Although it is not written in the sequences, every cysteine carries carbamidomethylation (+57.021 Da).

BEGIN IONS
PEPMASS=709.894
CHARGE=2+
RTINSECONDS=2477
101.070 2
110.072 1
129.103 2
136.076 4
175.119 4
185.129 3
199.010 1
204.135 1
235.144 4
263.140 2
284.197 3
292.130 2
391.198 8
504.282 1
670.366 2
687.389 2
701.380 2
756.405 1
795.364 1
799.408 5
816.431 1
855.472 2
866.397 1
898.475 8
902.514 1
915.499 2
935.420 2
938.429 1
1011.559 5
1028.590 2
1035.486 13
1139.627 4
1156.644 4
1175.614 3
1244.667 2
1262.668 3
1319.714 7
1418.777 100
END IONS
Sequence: VYQIVEEINRR
Reliability: very strong, 99%
PTMs: none; Intensity explained: 80%; Cleavages seen: 7 of 10
Peak labels: 175.119 is y1 +R, 687.389 is y5, 816.431 is y6 +E, 915.499 is y7 +V, 1028.590 is y8 +I, 1156.644 is y9 +Q, 1319.714 is y10 +Y, 263.140 is b2 +VY, 391.198 is b3 +Q, 504.282 is b4 +I, 1244.667 is b10, 670.366 is y5-NH3, 799.408 is y6-NH3, 898.475 is y7-NH3, 1011.559 is y8-NH3, 1139.627 is y9-NH3, 235.144 is a2, 701.380 is prec-NH3^2, 1418.777 is prec, 101.070 is imm(Q), 136.076 is imm(Y)

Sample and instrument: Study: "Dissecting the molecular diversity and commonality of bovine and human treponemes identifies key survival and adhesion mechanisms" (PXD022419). Experimental condition: organism: Treponema phagedenis; material: cell pellet. Digestion enzyme: trypsin. The instrument was Q Exactive.